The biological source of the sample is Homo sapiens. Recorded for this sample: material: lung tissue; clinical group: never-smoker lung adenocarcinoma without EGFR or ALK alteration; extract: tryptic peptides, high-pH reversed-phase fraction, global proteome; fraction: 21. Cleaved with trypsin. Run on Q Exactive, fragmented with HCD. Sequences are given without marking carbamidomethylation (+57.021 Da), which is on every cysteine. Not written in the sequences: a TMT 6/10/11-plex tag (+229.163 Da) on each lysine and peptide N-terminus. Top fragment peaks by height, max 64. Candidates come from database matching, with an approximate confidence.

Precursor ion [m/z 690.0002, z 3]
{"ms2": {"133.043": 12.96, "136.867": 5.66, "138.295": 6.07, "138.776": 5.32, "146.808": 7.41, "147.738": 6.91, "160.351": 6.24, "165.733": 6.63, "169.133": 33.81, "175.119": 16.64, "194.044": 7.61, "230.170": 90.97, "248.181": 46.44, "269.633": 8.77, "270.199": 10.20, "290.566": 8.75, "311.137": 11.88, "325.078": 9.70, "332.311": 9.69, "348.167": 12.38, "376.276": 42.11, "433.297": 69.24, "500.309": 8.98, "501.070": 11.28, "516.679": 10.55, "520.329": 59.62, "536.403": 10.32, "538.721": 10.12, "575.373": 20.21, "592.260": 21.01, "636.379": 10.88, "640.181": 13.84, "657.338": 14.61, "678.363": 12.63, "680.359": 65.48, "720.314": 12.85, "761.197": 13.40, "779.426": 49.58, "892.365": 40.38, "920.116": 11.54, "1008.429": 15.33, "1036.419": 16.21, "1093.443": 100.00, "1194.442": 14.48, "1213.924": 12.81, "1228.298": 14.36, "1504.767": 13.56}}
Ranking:
1. DSCQGDSGGPVVCSGK [0.99]
Theoretical neutral mass: 2066.9767 Da
Bonds covered: 10 of 15
Species: Bos taurus
Observed mass: 2066.979 Da
Order not shown by the fragments: D1-C3, G5-D6, S7-G8, P10-V11
Peak labels:
133.043  immonium C(cam)
230.170  tag ion
376.276  y1
433.297  y2
520.329  y3
592.260  b3
680.359  y4
720.314  b4
779.426  y5
892.365  b6
1008.429  a8
1036.419  b8
1093.443  b9